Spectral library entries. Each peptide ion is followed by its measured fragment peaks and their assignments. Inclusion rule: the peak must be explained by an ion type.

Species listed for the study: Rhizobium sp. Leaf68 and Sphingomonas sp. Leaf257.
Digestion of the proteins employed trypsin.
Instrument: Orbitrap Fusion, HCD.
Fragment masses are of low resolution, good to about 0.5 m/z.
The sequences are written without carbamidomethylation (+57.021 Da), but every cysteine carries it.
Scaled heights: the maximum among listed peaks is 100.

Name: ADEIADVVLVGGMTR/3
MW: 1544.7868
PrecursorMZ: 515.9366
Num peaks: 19
157.08 10 y1-H2O
159.07 10 a2
175.03 15 y1
187.03 14 b2
259.14 5 y2-NH3
316.08 10 b3
411.16 5 b4-H2O
429.27 9 b4
464.22 19 y4
521.26 100 y5
522.28 11 y5 13C
597.33 6 b6-H2O
603.29 6 y6-NH3
615.29 10 b6
620.33 45 y6
621.33 9 y6 13C
714.42 16 b7
733.49 28 y7
813.42 11 b8
Estimated probability: 99%

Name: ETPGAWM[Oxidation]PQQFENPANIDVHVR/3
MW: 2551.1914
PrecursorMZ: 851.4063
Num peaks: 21
120.12 45 F immonium
175.08 23 y1
203.10 27 a2
213.06 28 b2-H2O
274.24 19 y2
367.22 28 b4-H2O
411.24 43 y3
438.22 21 b5-H2O
625.33 89 y5
626.33 25 y5 13C
738.43 50 y6
739.33 18 y6 13C
771.35 18 b7-H2O
789.32 14 b7
882.59 83 y15++
923.67 38 y8
924.57 28 y8 13C
956.06 22 y16++
1020.62 100 y9
1021.55 45 y9 13C
1049.37 14 y17++
Estimated probability: 99%

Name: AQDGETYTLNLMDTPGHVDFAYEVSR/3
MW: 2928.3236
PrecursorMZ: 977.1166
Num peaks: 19
136.06 39 Y immonium
183.06 70 b2-NH3
200.11 92 b2
298.05 30 b3-NH3
315.02 46 b3
355.15 32 b4-NH3
490.21 32 y4
653.28 36 y5
688.85 100 y18+++ or y12++
724.20 28 y6
739.52 37 y13++
862.50 46 y15++
871.50 26 y7
872.43 30 y23+++
972.86 41 b18++
986.44 38 y8
1032.55 34 y18++
1083.08 83 y19++
1085.53 26 y9
Estimated probability: 99%